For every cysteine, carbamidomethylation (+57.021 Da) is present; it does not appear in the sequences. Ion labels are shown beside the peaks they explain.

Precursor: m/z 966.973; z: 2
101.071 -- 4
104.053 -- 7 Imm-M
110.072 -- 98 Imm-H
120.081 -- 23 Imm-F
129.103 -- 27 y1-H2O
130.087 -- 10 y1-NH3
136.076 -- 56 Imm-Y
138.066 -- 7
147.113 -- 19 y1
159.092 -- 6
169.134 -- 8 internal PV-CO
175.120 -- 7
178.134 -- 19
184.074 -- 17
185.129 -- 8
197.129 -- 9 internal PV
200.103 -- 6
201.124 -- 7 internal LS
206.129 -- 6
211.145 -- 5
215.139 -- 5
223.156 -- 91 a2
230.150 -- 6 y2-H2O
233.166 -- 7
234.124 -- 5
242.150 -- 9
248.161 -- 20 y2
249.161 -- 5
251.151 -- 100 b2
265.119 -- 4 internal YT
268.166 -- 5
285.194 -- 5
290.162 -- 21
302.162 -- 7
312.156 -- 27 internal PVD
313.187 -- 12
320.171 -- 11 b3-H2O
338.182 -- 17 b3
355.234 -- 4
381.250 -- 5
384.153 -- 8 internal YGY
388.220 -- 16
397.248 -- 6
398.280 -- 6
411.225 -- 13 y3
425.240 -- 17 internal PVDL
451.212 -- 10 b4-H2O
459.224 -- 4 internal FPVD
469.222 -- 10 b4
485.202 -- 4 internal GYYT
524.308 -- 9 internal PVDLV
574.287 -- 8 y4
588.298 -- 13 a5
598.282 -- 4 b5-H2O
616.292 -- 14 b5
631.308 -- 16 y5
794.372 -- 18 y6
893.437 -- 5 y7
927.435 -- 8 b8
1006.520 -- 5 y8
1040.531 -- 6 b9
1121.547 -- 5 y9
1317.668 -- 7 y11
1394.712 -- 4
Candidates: {"HLSMFPVDLVYGYYTK": 0.90}
Molecular formula: C93H133N19O24S
Monoisotopic mass: 1931.9492 Da
Matched intensity: 78%
Source protein: Acetyl-CoA hydrolase (acu-8, P15937)
Taxon: Neurospora crassa
Neutral mass: 1931.931 Da
Order taken from the database: H1-L2, P6-V7

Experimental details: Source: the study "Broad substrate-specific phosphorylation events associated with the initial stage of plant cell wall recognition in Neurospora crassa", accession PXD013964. Sample organism: Neurospora crassa. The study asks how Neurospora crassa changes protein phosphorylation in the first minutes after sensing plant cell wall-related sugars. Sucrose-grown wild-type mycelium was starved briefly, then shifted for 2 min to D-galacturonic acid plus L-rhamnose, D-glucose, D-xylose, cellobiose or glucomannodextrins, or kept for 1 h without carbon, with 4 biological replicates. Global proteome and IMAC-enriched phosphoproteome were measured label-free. Sample conditions: strain: FGSC 2489; genotype: wild type; medium: Vogel's salts, pre-grown on 2% sucrose; treatment: D-galacturonic acid + L-rhamnose; dose: 1 mM each; time: 2 minute. Proteolysis: trypsin. The measurements were made on Q Exactive.